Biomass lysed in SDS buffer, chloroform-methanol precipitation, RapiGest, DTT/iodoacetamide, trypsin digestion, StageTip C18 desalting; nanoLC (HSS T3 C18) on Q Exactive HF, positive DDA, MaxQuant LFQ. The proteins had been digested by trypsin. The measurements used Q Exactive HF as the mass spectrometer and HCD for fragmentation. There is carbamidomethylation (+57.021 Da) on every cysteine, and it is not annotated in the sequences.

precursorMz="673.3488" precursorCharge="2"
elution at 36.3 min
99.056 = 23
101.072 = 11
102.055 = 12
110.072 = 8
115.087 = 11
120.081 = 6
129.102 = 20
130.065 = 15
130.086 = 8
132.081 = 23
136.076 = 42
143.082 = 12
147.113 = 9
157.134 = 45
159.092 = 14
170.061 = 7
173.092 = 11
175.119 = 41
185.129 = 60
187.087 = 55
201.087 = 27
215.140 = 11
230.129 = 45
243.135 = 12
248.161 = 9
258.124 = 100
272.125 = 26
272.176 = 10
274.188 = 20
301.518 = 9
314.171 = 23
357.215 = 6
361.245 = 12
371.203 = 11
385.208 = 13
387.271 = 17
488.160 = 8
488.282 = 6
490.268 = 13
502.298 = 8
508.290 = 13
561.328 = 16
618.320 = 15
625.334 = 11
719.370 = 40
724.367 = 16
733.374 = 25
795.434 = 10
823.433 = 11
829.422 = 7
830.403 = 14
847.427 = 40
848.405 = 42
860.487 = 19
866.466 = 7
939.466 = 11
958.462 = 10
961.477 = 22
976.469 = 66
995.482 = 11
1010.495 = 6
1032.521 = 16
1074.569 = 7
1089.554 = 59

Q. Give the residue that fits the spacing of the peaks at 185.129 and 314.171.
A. A residue mass of 129.043, that of glutamate (E), matches the observed gap of 129.042.

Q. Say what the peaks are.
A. [(147.113, "y1 +K"), (248.161, "y2 +T"), (361.245, "y3 +L"), (561.328, "y5 +AE"), (733.374, "y7 +GD"), (848.405, "y8 +D"), (961.477, "y9 +L"), (1032.521, "y10 +A"), (185.129, "b2 +LA"), (314.171, "b3 +E"), (385.208, "b4 +A"), (129.102, "y1-18"), (130.086, "y1-17"), (157.134, "a2"), (357.215, "a4"), (272.125, "int(AEA)"), (102.055, "immonium E")]

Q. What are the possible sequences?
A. LAEALDGDAELTK 99%
Apparently also in the isolation window: EGYGDVTDAVYR, 2+, precursor 672.81. Ions: y1 175.119, y4 508.290, y6 724.367, y7 823.433, y9 995.482